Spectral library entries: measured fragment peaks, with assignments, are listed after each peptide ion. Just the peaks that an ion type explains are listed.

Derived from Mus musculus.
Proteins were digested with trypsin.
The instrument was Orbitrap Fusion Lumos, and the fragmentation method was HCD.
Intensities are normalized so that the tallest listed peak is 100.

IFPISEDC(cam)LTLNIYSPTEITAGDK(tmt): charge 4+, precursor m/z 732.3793
• 120.081 -> I=17 <Imm-F>
• 136.076 -> I=10 <Imm-Y>
• 145.097 -> I=6 <internal TA-28>
• 171.113 -> I=5 <internal PT-28>
• 173.092 -> I=4 <internal TA>
• 181.097 -> I=12 <internal PT-18>
• 183.149 -> I=14 <internal PI-28>
• 187.144 -> I=5 <internal LT-28>
• 197.128 -> I=5 <internal LT-18>
• 199.108 -> I=8 <internal PT>
• 200.139 -> I=10 <internal LN-28>
• 211.144 -> I=8 <internal PI>
• 215.139 -> I=5 <internal LT>
• 228.134 -> I=11 <internal LN>
• 230.170 -> I=20 <intact tag>
• 233.165 -> I=25 <a2>
• 251.103 -> I=4 <internal YS>
• 261.160 -> I=11 <b2>
• 280.166 -> I=4 <internal PIS-18>
• 298.176 -> I=5 <internal PIS>
• 310.140 -> I=16 <internal PTE-18>
• 328.151 -> I=17 <internal PTE>
• 329.182 -> I=4 <internal TLN>
• 358.213 -> I=5 <b3>
• 376.276 -> I=53 <y1>
• 415.182 -> I=7 <internal SPTE>
• 427.219 -> I=6 <internal PISE>
• 441.235 -> I=5 <internal PTEI>
• 491.303 -> I=23 <y2>
• 542.246 -> I=18 <internal PISED>
• 548.325 -> I=100 <y3>
• 619.362 -> I=55 <y4>
• 702.277 -> I=12 <internal PISEDC(cam)>
• 720.409 -> I=54 <y5>
• 833.494 -> I=13 <y6>
• 962.429 -> I=4 <b8>
• 962.535 -> I=6 <y7>
• 1063.582 -> I=4 <y8>
• 1158.550 -> I=4 <b10-18>
• 1160.635 -> I=9 <y9>
• 1247.669 -> I=4 <y10>
Confidence: 99%